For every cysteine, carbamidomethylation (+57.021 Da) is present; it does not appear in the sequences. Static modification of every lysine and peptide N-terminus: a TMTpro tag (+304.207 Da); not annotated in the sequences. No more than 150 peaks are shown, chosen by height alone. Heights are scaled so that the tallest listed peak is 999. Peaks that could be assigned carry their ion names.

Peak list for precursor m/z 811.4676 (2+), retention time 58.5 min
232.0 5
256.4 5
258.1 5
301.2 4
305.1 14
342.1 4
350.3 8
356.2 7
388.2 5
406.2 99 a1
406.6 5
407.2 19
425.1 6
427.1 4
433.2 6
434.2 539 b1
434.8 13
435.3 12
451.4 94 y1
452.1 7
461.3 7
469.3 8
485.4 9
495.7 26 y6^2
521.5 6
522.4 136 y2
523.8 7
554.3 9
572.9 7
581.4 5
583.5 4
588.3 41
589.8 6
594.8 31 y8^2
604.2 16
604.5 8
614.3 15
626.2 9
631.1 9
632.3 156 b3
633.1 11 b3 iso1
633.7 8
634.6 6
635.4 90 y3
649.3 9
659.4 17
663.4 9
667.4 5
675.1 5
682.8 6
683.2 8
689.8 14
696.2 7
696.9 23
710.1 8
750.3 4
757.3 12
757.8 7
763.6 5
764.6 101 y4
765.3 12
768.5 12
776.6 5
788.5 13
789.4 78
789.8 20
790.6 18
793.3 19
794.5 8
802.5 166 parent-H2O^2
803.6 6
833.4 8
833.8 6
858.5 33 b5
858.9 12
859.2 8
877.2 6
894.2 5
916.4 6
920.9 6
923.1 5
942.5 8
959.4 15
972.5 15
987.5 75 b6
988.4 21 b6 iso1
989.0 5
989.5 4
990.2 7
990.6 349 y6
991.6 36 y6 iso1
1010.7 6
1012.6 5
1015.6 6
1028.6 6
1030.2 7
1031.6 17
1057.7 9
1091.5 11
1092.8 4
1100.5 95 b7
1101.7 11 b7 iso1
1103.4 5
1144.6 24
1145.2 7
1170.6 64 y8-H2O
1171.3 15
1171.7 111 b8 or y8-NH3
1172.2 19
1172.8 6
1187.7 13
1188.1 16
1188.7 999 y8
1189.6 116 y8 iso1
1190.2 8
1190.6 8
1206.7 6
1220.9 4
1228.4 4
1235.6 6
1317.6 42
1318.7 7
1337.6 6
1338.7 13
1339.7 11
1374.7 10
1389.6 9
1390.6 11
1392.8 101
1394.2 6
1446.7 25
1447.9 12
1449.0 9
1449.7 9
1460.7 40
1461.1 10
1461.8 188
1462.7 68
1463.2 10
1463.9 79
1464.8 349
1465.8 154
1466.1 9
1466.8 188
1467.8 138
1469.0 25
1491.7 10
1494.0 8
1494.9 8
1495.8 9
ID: EPTPEELAK
Conf.: confident
Modifications: only the fixed ones
Elemental formula: C60[13C]14H122N12[15N]4O23
Explained intensity: 57%
Bond coverage: 6 of 8
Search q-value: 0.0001
Observed mass: 1620.921 Da

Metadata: Source species: Streptomyces formicae. Experimental condition: material: whole-cell biomass; medium: SFM agar; time: 5 days growth. Digest: trypsin. Fragment spectra were generated by CID and measured on Orbitrap Eclipse. Fragment m/z values are accurate only to about 0.5.